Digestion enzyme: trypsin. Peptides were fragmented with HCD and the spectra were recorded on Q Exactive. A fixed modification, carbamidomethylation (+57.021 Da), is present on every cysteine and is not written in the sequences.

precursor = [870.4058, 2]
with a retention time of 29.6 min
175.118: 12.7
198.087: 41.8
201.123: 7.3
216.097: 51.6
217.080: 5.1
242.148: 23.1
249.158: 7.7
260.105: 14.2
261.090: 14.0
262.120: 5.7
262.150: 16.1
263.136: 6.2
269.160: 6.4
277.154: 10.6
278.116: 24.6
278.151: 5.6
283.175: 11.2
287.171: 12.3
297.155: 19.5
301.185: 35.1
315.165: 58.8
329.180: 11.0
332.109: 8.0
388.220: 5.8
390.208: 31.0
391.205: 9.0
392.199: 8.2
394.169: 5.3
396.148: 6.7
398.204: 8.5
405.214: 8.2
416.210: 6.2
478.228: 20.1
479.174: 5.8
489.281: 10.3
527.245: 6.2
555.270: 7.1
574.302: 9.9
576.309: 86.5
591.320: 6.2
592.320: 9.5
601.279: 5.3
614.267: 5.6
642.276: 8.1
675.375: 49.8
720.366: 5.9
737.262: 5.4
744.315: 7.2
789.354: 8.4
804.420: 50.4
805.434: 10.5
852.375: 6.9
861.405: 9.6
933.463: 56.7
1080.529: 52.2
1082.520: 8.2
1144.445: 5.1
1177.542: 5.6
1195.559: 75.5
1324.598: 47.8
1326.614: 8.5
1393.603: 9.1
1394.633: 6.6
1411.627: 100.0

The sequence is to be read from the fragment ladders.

The precursor m/z of 870.4058 at charge 2+ translates to a neutral mass of 1738.797 Da.

y-ion series, C-terminus onward, starting at 19.018 (water plus a proton):
y1 175.118: +156.100 = R
y2 262.150: +87.032 = S
y3 390.208: +128.058 = Q
y4 489.281: +99.073 = V
y5 576.309: +87.028 = S
y6 675.375: +99.066 = V
y7 804.420: +129.045 = E
y8 933.463: +129.043 = E
y9 1080.529: +147.066 = F
y10 1195.559: +115.030 = D
y11 1324.598: +129.039 = E
y12 1411.627: +87.029 = S
From the last y ion to the intact peptide (MH+): 328.18 = a gap, left open

The b-ion series, read from the N-terminus, with a start of 1.007 (one proton):
b 216.097: +215.090 = a gap consistent with N + T, or Q + S
b 329.180: +113.083 = L/I
b 416.210: +87.030 = S

Combined: <215.090>LSEDFEEVSVQSR. These steps give only the mass of each gap. L stands for leucine or isoleucine, which have the same mass.

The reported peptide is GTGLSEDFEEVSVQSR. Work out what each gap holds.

Gap 215.090 -> GTG (215.091)
Its calculated mass is 1738.801 Da, and the precursor gives 1738.797.

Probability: 0.99
Annotation: 1411.627 (y12), 576.309 (y5), 1195.559 (y10), 315.165 (SVQ internal), 933.463 (y8), 1080.529 (y9), 216.097 (b3), 804.420 (y7), 675.375 (y6), 1324.598 (y11), 198.087 (b3-H2O), 301.185 (a4), 390.208 (y3), 297.155 (SVQ-H2O internal), 262.150 (y2), 175.118 (y1), 329.180 (b4), 489.281 (y4), 861.405 (precursor-H2O++), 1393.603 (y12-H2O), 398.204 (b5-H2O), 642.276 (b7-H2O), 332.109 (SED internal), 201.123 (LS internal), 416.210 (b5), 527.245 (b6-H2O), 388.220 (a5), 479.174 (SEDF internal), 1177.542 (y10-H2O), 217.080 (SE internal)